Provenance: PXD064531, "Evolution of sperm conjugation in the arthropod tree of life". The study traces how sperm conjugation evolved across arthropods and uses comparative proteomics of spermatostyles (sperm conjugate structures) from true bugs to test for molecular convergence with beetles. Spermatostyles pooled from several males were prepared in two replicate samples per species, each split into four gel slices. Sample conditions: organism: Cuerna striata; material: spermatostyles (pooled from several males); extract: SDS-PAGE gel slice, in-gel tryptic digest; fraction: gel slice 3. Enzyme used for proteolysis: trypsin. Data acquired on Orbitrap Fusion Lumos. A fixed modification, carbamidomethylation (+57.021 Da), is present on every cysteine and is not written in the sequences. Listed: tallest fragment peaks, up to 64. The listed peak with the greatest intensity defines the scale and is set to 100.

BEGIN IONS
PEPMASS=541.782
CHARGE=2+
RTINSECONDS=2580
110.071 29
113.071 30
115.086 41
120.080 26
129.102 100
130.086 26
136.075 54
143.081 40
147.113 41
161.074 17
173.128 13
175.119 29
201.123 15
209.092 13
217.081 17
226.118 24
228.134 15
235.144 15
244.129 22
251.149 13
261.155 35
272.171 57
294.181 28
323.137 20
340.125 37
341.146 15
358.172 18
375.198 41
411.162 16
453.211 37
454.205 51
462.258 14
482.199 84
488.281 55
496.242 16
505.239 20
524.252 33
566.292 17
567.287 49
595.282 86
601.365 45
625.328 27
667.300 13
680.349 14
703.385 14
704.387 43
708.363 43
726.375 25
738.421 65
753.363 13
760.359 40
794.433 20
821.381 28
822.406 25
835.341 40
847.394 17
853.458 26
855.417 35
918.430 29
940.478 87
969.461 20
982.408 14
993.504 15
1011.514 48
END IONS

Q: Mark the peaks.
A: immonium H (110.071), a2 (115.086), y1-H2O (129.102), y1-NH3 (130.086), b2 (143.081), y1 (147.113), internal IN (228.134), y2-NH3 (244.129), internal HI (251.149), y2 (261.155), internal SDH (340.125), y3-NH3 (358.172), y3 (375.198), internal ASDH (411.162), internal SDHI (453.211), a5 (454.205), b5 (482.199), y4 (488.281), a6 (567.287), b6 (595.282), y5 (601.365), b7 (708.363), y6 (738.421), b8 (822.406), y7 (853.458), b9-H2O (918.430), y8 (940.478), y9-H2O (993.504), y9 (1011.514)

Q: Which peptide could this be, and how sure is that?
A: AASDHIINNK
Estimated probability: 99%

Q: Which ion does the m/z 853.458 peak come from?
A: m/z 853.458, ion y7, the last 7 residues (DHIINNK), charge 1+.

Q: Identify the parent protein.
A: RRM domain-containing protein (g.22451, A0A1B6H2I9, Cuerna arida), residues 110 to 119 (shared; other genes: 4).

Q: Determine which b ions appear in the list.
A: b2, b5, b6, b7 and b8.